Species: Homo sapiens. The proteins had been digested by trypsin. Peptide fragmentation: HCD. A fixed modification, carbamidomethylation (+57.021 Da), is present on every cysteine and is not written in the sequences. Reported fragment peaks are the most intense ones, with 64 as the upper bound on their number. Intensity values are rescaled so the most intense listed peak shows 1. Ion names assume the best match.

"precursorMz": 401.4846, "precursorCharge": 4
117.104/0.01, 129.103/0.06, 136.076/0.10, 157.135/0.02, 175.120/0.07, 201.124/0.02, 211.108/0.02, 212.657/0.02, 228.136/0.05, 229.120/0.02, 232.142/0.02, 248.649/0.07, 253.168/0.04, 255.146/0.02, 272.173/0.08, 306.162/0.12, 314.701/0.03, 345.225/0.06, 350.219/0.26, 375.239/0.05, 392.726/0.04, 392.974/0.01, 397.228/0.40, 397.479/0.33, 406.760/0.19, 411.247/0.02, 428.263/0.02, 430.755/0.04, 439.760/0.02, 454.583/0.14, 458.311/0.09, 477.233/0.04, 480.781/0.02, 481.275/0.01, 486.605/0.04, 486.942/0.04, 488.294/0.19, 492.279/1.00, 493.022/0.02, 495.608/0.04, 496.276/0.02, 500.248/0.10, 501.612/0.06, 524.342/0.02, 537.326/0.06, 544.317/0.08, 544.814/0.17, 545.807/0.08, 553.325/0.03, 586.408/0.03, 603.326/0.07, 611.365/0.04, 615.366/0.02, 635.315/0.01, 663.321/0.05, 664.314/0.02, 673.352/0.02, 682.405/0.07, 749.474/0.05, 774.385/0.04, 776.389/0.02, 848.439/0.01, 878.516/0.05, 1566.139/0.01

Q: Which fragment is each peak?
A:
- Imm-Y, 136.076
- y_1, 175.120
- internal SL, 201.124
- b_4-NH3++, 248.649
- y_2-NH3, 255.146
- y_2, 272.173
- b_5-NH3++, 306.162
- y_5++, 314.701
- y_6++, 350.219
- p-NH3++++, 397.228
- p-NH3++++ isotope, 397.479
- y_7++, 406.760
- y_3-NH3, 411.247
- internal ASLR, 428.263
- y_11+++, 454.583
- y_8++, 488.294
- y_12+++, 492.279
- internal LRDD, 500.248
- y_9++, 545.807
- y_10++, 603.326
- y_5-NH3, 611.365
- y_6-NH3, 682.405
- b_6-NH3, 774.385

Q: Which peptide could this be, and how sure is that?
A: KLRDDYLASLRPR (prob. 99%)

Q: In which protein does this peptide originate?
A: N-acetylglutamate synthase, mitochondrial (NAGS, Q8N159), residues 402 to 414.

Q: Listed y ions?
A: y1, y2, y5, y6, y7, y8, y9, y10, y11 and y12.